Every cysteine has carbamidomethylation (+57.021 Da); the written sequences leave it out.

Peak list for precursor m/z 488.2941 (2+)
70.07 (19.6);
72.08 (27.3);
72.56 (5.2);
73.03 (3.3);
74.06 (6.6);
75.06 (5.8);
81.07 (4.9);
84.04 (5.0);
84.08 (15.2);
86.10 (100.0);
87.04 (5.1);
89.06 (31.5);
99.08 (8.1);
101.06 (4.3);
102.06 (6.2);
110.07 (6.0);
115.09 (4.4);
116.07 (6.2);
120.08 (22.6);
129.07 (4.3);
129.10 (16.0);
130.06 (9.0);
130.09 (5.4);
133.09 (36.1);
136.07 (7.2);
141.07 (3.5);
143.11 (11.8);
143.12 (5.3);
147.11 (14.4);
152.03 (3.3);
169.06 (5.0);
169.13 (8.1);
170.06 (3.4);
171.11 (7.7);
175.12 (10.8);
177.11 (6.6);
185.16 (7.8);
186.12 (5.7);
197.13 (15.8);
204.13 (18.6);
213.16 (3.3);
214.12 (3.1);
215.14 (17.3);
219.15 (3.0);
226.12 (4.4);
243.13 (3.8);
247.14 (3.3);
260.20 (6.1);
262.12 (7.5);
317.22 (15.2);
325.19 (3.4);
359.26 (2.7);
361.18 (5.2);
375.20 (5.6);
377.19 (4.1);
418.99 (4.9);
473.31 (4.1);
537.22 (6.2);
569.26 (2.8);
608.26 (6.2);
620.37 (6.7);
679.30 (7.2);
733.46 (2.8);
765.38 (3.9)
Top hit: ELLFNVLK
Confidence: 0.99
Molecular formula: C47H78N10O12; Calculated mass: 974.5801 Da; Intensity explained: 43%; Backbone bonds with an ion: 6 of 7; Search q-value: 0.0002; Observed mass: 974.574 Da; Residues the ladder does not order: E1-L2
Peak annotations: 72.08 imm. V | 84.04 imm. E-18 | 84.08 imm. K-17 | 86.10 imm. L/I | 102.06 a1 | 120.08 imm. F | 129.10 y1-18 | 130.09 y1-17 | 147.11 y1 | 215.14 a2 | 243.13 b2 | 260.20 y2 | 359.26 y3 | 361.18 internal-FNV | 375.20 internal-LFN | 473.31 y4 | 620.37 y5 | 733.46 y6

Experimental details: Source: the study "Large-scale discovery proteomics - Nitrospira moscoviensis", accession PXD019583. Species sampled: Nitrospira moscoviensis. Sample details: run type: fraction series; strain: M-1; genome: NZ_CP011801.1; material: cells; medium: NOB mineral salts medium with nitrite; setting: membrane bioreactor, steady state; extract: soluble protein fraction, high pH reversed-phase fractionated; fraction: high pH fraction 6. Protease: trypsin. Measurements were performed with Q Exactive as the instrument.